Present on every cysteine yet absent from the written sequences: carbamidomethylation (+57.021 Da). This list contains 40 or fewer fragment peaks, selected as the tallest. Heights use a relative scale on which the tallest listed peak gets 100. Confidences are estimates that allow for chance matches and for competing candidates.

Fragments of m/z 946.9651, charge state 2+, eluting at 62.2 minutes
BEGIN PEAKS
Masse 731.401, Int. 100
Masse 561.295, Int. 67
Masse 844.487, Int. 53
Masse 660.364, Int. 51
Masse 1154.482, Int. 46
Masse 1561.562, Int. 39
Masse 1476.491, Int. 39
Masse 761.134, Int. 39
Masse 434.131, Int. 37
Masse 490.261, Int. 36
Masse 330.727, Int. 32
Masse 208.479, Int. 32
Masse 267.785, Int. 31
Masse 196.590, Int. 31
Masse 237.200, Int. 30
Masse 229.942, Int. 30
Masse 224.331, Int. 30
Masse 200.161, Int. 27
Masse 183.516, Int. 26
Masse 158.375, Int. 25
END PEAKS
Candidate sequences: {"LSDFGDDDALLAVATVDR": 0.90}
Calculated monoisotopic mass: 1891.9163 Da; Error: -0.4 ppm; Matched intensity: 38%; Bond coverage: 5 of 17; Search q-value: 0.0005; Source protein: Conserved transmembrane protein (MSMEI_4373, I7G5A6); Organism: Mycolicibacterium smegmatis; Measured neutral mass: 1891.916 Da; Stretches of unproven order: L1-L10, T15-R18
Assignments: 490.26 [y4] | 561.30 [y5 +A] | 660.36 [y6 +V] | 731.40 [y7 +A] | 844.49 [y8 +L]

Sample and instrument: Taxon: Mycolicibacterium smegmatis. Digest: trypsin. Spectra were acquired by HCD fragmentation; the instrument was Orbitrap Fusion Lumos.